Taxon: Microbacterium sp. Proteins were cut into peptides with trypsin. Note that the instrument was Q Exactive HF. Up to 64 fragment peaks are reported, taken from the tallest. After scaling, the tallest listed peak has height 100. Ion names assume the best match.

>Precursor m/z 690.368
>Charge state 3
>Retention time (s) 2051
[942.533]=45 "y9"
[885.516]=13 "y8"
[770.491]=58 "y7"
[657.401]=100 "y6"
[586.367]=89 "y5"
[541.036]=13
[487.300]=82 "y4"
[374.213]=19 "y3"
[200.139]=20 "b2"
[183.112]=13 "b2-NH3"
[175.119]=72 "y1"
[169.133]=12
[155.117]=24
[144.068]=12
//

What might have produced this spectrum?
KAC(+57.02)QGRPVTEGDLAVLAQR
Est. probability: 99%
Other possibilities: n/a

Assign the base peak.
The annotation at m/z 657.401 is y6, which stands for the last 6 residues (AVLAQR), charge 1+.

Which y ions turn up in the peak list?
y1, y3, y4, y5, y6, y7, y8 and y9.

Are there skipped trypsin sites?
Yes: after K1 (1 in all).

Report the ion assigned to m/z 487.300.
The ion y4 accounts for m/z 487.300: the last 4 residues (LAQR), charge 1+.